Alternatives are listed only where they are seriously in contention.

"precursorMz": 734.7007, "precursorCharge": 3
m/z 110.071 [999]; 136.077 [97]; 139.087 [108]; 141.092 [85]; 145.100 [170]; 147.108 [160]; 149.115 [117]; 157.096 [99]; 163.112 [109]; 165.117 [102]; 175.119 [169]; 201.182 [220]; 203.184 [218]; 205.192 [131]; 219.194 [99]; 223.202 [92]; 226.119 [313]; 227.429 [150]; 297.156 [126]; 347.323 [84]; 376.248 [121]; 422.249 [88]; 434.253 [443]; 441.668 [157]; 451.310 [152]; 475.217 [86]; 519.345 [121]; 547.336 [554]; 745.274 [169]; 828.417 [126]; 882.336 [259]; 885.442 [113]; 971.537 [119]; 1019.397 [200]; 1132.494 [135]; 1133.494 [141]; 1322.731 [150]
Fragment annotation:
175.119 y1 +R
745.274 y5
882.336 y6 +H
441.668 y6^2
1019.397 y7 +H
1132.494 y8 +L
434.253 b1 +(itraq8)-E
547.336 b2 +L
971.537 b7
519.345 a2
157.096 int GV
226.119 int PQ
297.156 int PQA
110.071 immonium H
136.077 immonium Y
1133.494 y8+i
Peptide matches:
- (itraq8)-ELPQAAGVLHHC(cam)C(cam)SYR | 99%
Mods: an iTRAQ 8-plex tag on the N-terminus, carbamidomethylation on C12 and carbamidomethylation on C13
Share of listed intensity explained: 60%
Neutral mass: 2201.080 Da

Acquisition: Sampled organism(s): Capra hircus. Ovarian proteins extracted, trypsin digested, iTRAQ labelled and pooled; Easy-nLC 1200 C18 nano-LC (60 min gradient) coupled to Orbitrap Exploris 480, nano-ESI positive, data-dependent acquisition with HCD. Conditions of this sample: strain: Anhui white goat; material: ovary; itraq mix: prepubertal and pubertal ovaries. The peptides result from digestion with trypsin.